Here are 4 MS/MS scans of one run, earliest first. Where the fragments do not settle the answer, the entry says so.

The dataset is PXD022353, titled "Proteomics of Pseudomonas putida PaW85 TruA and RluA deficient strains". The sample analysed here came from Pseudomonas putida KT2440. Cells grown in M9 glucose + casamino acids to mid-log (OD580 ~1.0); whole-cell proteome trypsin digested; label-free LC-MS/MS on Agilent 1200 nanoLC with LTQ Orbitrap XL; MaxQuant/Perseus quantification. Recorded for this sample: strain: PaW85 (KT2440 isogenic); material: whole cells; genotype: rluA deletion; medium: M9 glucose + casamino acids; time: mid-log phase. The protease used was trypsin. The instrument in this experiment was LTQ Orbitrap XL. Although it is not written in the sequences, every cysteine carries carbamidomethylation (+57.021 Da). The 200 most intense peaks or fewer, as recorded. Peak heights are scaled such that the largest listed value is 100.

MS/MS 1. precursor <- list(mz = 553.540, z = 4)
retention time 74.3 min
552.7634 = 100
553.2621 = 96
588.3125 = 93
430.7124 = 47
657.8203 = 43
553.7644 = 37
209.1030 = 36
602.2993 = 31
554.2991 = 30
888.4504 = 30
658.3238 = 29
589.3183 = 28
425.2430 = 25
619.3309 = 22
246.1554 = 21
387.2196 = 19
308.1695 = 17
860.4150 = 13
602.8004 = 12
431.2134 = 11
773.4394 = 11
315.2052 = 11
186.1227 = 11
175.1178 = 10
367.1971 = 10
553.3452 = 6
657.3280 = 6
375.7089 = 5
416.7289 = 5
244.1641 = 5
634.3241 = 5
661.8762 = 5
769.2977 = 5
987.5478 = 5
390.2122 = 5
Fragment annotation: 209.1030 b2 | 308.1695 b3 | 387.2196 b7 2+ | 430.7124 y7 2+ | 431.2134 y7 2+ M+1 | 619.3309 b12 2+ | 634.3241 y5 | 773.4394 b7 | 860.4150 y7
Candidate: AHVIKSHHNVGGLPEEMNLK as its M+1 isotope
Estimated probability: 0.85
Calculated monoisotopic mass: 2209.1426 Da
Source protein: GMP synthase [glutamine-hydrolyzing] (guaA, Q88P21)
Residues: 352-371

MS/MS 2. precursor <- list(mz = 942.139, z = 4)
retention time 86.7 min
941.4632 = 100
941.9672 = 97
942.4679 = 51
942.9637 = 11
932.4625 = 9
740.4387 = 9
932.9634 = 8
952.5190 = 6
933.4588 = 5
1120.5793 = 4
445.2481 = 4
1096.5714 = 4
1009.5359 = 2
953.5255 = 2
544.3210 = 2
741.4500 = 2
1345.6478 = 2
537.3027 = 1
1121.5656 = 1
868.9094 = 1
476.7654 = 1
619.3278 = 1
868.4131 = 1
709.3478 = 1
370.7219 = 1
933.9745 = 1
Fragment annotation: 370.7219 y7 2+ | 445.2481 y4 | 476.7654 y9 2+ | 544.3210 y5 | 740.4387 y7 | 952.5190 y9 | 953.5255 y9 M+1 | 1009.5359 y10 | 1096.5714 y11
Candidate: AAAAKEESDDDEEESESGDDEEEAESGPDPVVAAQR as its M+2 isotope
Estimated probability: 0.60

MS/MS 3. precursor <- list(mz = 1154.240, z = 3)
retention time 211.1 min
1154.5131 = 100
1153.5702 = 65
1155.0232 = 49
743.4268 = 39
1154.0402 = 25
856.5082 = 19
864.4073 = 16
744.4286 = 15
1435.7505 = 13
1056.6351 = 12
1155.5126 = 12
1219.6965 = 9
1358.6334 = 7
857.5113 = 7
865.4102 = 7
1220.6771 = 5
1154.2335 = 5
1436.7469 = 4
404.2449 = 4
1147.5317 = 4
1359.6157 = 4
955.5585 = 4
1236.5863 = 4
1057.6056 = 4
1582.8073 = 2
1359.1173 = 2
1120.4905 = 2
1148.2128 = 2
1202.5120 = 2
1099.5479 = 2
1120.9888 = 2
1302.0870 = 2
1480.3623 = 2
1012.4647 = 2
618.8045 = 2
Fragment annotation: 404.2449 y4 | 618.8045 b10 2+ | 743.4268 y7 | 744.4286 y7 M+1 | 856.5082 y8 | 857.5113 y8 M+1 | 955.5585 y9 | 1012.4647 b17 2+ | 1056.6351 y10 | 1099.5479 b9 | 1120.4905 b19 2+ | 1120.9888 b19 2+ M+1 | 1219.6965 y11 | 1236.5863 b10 | 1302.0870 b22 2+ | 1358.6334 b23 2+ | 1435.7505 y13 | 1436.7469 y13 M+1 | 1582.8073 y14
Candidate: FSYKGQQLFHYMGTSTFSEYTVLPEISVAK as its M+2 isotope
Estimated probability: 0.65
Other contenders: FSYKGQQIFHYMGTSTFSEYTVLPEISVAK as its M+2 isotope (0.25)
The I/L forms fit the peaks equally well.

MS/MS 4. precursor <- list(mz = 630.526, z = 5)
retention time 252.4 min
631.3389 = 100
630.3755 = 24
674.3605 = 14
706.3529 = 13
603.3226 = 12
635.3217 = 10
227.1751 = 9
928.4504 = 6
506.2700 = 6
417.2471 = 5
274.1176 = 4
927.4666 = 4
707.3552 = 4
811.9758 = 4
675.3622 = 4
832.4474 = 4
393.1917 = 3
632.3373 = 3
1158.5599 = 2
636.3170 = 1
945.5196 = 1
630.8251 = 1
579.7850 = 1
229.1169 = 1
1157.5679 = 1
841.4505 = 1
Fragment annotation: 227.1751 b2 | 229.1169 LD internal | 417.2471 y3 | 603.3226 y4 | 674.3605 y5 | 675.3622 y5 M+1 | 706.3529 y12 2+ | 841.4505 b8
Candidate: LLLSAPDMLLLDEPTNHLDADSVAWLER as its M+1 isotope
Estimated probability: 0.60